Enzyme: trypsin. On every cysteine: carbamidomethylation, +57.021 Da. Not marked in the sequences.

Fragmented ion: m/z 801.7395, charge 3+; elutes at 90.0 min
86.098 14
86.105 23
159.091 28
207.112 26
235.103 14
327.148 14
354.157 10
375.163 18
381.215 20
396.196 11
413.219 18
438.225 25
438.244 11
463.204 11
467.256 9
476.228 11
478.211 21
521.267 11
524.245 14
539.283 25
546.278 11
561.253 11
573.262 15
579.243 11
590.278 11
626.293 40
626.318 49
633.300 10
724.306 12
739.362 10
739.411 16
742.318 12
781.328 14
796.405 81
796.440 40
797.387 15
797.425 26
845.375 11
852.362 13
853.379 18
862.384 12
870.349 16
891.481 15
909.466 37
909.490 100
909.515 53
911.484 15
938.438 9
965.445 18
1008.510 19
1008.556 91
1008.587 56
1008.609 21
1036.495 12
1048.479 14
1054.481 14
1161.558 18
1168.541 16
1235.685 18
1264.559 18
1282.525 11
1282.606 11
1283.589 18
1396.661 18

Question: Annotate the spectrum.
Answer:
- y3, 381.22
- y5, 539.28
- y6, 626.32
- y7, 739.41
- y8, 796.41
- y9, 909.52
- y10, 1008.59
- y12, 1235.69
- b4, 478.21
- b6, 742.32
- b10, 1054.48
- b11, 1168.54
- b12, 1282.61
- y5-H2O, 521.27
- y9-H2O, 891.48
- b5-H2O, 561.25
- b6-H2O, 724.31
- b7-H2O, 781.33
- b8-H2O, 852.36
- b9-H2O, 965.45
- b10-H2O, 1036.50
- b12-H2O, 1264.56
- a2, 207.11
- LANN internal, 413.22
- immonium L/I, 86.10
- immonium W, 159.09

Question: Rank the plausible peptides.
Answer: {"AYWGTYGALANNIVIGLSTGFSK": "99%"}

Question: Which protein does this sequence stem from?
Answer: Large ribosomal subunit protein uL6 (rplF, P56034, Helicobacter pylori), residues 63 to 85.

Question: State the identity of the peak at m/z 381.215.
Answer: What appears at m/z 381.215 is y3, namely the last 3 residues (FSK), charge 1+.